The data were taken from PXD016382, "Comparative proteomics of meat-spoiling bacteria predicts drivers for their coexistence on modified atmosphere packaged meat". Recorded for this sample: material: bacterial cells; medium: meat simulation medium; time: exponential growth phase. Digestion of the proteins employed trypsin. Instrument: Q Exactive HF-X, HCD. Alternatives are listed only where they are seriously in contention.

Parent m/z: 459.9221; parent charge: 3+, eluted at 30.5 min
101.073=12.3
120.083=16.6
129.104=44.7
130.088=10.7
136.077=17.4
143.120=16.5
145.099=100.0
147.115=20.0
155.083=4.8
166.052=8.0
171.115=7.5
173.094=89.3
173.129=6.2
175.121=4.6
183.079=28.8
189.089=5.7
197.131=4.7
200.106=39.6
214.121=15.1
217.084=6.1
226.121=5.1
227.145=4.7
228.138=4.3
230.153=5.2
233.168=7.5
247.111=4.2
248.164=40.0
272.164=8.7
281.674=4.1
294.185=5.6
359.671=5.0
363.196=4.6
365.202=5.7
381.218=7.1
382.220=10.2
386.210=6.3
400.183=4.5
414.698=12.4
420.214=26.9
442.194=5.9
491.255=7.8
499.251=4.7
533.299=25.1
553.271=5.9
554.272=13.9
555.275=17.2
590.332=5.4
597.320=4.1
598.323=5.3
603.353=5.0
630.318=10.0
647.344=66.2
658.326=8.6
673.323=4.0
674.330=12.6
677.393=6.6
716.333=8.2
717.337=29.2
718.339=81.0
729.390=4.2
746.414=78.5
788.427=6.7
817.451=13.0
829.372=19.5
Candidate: FKNVTPTVSEQK
Confidence: 90%
Other possibilities: n/a
Chemical formula: C61H100N16O20
Calculated monoisotopic mass: 1376.7300 Da
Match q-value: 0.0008
Protein match: DNA-directed DNA polymerase (dnaX, A0AB35G0U9)
Observed mass: 1376.744 Da
Peaks accounted for: Imm-F (120.083), y1-H2O (129.104), y1-NH3 (130.088), y1 (147.115), y3-H2O (386.210), y4 (491.255), b5 (590.332), y6-NH3 (674.330), b7 (788.427)